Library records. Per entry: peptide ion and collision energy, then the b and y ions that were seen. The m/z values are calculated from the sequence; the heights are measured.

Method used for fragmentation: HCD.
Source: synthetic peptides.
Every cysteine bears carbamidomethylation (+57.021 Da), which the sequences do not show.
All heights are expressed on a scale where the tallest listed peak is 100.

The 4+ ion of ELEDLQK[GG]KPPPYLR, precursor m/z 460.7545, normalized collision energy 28
m/z: 175.119 | I: 12 y1
m/z: 243.134 | I: 6 b2
m/z: 274.663 | I: 5 y4++
m/z: 288.203 | I: 65 y2
m/z: 323.190 | I: 11 y5++
m/z: 371.557 | I: 6 y8+++
m/z: 371.716 | I: 48 y6++
m/z: 414.244 | I: 7 y9+++
m/z: 435.763 | I: 14 y7++
m/z: 451.266 | I: 87 y3
m/z: 451.938 | I: 23 y10+++
m/z: 487.203 | I: 3 b4
m/z: 490.281 | I: 20 y11+++
m/z: 533.295 | I: 12 y12+++
m/z: 548.319 | I: 100 y4
m/z: 556.832 | I: 28 y8++
m/z: 570.989 | I: 3 y13+++
m/z: 620.862 | I: 17 y9++
m/z: 645.372 | I: 31 y5
m/z: 677.404 | I: 10 y10++
m/z: 734.917 | I: 6 y11++
m/z: 742.425 | I: 39 y6
m/z: 799.438 | I: 2 y12++
m/z: 870.520 | I: 2 y7

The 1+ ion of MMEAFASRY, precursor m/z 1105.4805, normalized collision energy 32
m/z: 263.088 | I: 38 b2
m/z: 338.182 | I: 12 y2
m/z: 392.131 | I: 50 b3
m/z: 425.214 | I: 9 y3
m/z: 463.168 | I: 59 b4
m/z: 496.251 | I: 12 y4
m/z: 610.236 | I: 22 b5
m/z: 681.273 | I: 12 b6
m/z: 714.357 | I: 100 y6
m/z: 924.407 | I: 44 b8

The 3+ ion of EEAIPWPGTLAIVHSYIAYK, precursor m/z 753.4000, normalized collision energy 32
m/z: 147.113 | I: 5 y1
m/z: 259.092 | I: 35 b2
m/z: 310.176 | I: 9 y2
m/z: 330.130 | I: 69 b3
m/z: 381.213 | I: 9 y3
m/z: 443.214 | I: 5 b4
m/z: 494.297 | I: 3 y4
m/z: 582.824 | I: 1 y10++
m/z: 639.366 | I: 1 y11++
m/z: 657.361 | I: 3 y5
m/z: 689.890 | I: 3 y12++
m/z: 718.401 | I: 5 y13++
m/z: 744.393 | I: 9 y6
m/z: 766.927 | I: 100 y14++
m/z: 859.967 | I: 11 y15++
m/z: 881.452 | I: 16 y7
m/z: 908.493 | I: 16 y16++
m/z: 965.035 | I: 2 y17++
m/z: 980.520 | I: 17 y8
m/z: 1093.604 | I: 11 y9
m/z: 1164.641 | I: 12 y10
m/z: 1277.725 | I: 5 y11
m/z: 1378.773 | I: 2 y12
m/z: 1435.794 | I: 5 y13
m/z: 1514.800 | I: 2 b14
m/z: 1532.847 | I: 35 y14

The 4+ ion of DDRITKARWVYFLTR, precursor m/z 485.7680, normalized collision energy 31
m/z: 175.119 | I: 15 y1
m/z: 195.129 | I: 4 y3++
m/z: 268.663 | I: 8 y4++
m/z: 276.167 | I: 48 y2
m/z: 301.151 | I: 3 b5++
m/z: 350.195 | I: 3 y5++
m/z: 381.540 | I: 3 b9+++
m/z: 387.162 | I: 10 b3
m/z: 389.251 | I: 100 y3
m/z: 414.563 | I: 9 b10+++
m/z: 447.259 | I: 2 y10+++
m/z: 468.918 | I: 9 b11+++
m/z: 478.767 | I: 4 b8++
m/z: 480.942 | I: 2 y11+++
m/z: 500.246 | I: 8 b4
m/z: 517.940 | I: 2 b12+++
m/z: 536.319 | I: 80 y4
m/z: 570.670 | I: 2 y13+++
m/z: 571.807 | I: 8 b9++
m/z: 601.294 | I: 6 b5
m/z: 606.338 | I: 27 y9++
m/z: 609.013 | I: 4 y14+++
m/z: 621.341 | I: 43 b10++
m/z: 670.385 | I: 14 y10++
m/z: 699.382 | I: 13 y5
m/z: 702.873 | I: 44 b11++
m/z: 720.909 | I: 4 y11++
m/z: 776.407 | I: 13 b12++